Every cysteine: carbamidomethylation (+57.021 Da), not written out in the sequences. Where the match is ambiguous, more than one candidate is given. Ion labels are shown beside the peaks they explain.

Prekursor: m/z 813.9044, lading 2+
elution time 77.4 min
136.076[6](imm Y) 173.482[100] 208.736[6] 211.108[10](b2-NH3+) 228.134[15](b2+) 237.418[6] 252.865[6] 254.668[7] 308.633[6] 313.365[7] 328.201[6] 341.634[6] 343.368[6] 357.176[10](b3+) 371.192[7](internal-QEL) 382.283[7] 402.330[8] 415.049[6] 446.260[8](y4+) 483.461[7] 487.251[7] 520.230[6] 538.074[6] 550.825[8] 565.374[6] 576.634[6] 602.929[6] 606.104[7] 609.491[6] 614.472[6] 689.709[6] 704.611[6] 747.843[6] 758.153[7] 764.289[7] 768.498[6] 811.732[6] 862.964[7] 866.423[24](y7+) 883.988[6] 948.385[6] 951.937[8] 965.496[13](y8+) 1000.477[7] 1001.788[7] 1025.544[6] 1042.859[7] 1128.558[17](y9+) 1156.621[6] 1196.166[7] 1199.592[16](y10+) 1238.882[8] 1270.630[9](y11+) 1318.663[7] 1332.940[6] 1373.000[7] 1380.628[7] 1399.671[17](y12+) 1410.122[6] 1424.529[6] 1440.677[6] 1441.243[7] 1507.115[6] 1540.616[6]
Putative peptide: VQEAAYVYQELGEK
Est. probability: 0.99
Not ruled out: n/a
Mods: none; Chemical formula: C73H111N17O25; Calculated mass: 1625.7937 Da; Error: +0.3 ppm; Explained intensity: 26%; Backbone bonds with an ion: 7 of 13; Species: Chlamydomonas reinhardtii; Precursor neutral mass: 1625.794 Da; Order not fixed by the main ion series: V1-Q2, Y8-E10, L11-K14

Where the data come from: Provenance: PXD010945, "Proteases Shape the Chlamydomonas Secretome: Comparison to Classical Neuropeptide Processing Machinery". In terms of species, the sample is from Chlamydomonas reinhardtii. The sample: material: soluble secretome of mating gametes; extract: SDS-PAGE gel slice, tryptic digest. Proteins were digested with trypsin. MS2 spectra: HCD, acquired on Orbitrap Fusion.